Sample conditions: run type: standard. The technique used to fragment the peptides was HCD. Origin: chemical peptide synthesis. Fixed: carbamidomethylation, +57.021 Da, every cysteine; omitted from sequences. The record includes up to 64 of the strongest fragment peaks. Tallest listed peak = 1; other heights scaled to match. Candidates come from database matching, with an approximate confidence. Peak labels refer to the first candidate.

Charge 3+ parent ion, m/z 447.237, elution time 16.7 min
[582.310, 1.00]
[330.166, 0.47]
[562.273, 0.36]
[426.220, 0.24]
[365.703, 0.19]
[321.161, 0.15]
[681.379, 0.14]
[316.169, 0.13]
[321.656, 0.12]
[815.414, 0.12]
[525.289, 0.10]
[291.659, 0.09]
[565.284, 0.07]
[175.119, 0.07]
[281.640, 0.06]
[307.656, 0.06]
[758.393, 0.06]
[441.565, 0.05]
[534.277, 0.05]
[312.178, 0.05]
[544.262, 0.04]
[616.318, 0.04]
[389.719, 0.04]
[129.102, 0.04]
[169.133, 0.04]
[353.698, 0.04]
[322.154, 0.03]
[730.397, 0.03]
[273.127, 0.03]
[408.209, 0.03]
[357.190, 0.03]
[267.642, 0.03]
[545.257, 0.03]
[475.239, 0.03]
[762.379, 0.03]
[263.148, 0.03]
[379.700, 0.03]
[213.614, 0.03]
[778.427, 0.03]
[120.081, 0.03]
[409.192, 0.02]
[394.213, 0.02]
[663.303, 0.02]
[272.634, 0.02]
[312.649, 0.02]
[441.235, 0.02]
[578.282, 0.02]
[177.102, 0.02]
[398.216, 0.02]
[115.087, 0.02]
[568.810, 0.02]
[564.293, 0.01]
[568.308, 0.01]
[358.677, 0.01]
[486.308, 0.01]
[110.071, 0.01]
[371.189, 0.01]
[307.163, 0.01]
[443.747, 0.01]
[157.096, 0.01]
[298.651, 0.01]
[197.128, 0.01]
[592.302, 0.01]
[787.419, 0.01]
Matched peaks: 175.119 -> y1, 312.178 -> y2, 426.220 -> y3, 213.614 -> y3²⁺, 525.289 -> y4, 263.148 -> y4²⁺, 582.310 -> y5, 291.659 -> y5²⁺, 681.379 -> y6, 778.427 -> y7, 389.719 -> y7²⁺, 568.308 -> y10²⁺, 475.239 -> b4, 562.273 -> b5, 281.640 -> b5²⁺, 330.166 -> b6²⁺, 758.393 -> b7, 379.700 -> b7²⁺, 815.414 -> b8, 408.209 -> b8²⁺, 409.192 -> y3-NH3, 565.284 -> y5-NH3, 544.262 -> b5-H2O, 272.634 -> b5-H2O²⁺, 273.127 -> b5-NH3²⁺, 321.161 -> b6-H2O²⁺, 321.656 -> b6-NH3²⁺, 371.189 -> b7-NH3²⁺, 177.102 -> a2, 534.277 -> a5, 730.397 -> a7, 787.419 -> a8, 441.235 -> precursor-H2O³⁺, 441.565 -> precursor-NH3³⁺, 129.102 -> int VG-CO, 157.096 -> int VG, 169.133 -> int PV-CO, 197.128 -> int PV, 110.071 -> imm H, 120.081 -> imm F, 568.810 -> y10²⁺+i
Best match: GFRNSPVGVNHR
ID confidence: high
Other candidates: none
Modified residues: none; Calculated monoisotopic mass: 1338.6905 Da; Measured neutral mass: 1338.689 Da; Residues the ladder does not order: G1-F2, R3-N4